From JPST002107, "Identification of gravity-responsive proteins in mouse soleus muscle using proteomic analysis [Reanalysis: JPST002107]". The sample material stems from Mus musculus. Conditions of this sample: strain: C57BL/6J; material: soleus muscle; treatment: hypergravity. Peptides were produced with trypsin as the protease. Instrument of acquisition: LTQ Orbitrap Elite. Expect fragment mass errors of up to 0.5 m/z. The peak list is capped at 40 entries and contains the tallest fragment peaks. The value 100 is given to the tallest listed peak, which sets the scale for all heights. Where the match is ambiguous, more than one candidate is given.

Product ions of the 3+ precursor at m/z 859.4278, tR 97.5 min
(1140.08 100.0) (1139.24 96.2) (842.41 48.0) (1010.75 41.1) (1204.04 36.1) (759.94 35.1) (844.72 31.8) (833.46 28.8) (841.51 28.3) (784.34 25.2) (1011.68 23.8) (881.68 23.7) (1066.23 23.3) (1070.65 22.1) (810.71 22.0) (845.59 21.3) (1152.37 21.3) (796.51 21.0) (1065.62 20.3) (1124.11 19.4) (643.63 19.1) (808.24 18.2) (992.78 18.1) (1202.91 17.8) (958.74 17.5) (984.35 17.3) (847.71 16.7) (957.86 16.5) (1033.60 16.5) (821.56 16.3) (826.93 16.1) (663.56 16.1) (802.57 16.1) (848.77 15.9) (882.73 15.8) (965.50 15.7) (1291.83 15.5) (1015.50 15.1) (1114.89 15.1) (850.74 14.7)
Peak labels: 643.63 [y10^2], 663.56 [y5], 759.94 [y18^3], 784.34 [b12^2], 810.71 [y6], 881.68 [y7], 882.73 [y7+i], 957.86 [b15^2], 992.78 [y8-H2O], 1010.75 [y8], 1011.68 [y8+i], 1065.62 [y17^2], 1070.65 [b17^2], 1139.24 [y18^2], 1204.04 [y19^2], 1291.83 [b10]
Call: (cam)-IEFSKEQQEDFKEAFLLFDR (speculative); or IE(cam)FSKEQQEDFKEAFLLFDR (speculative)
Neutral mass: 2575.262 Da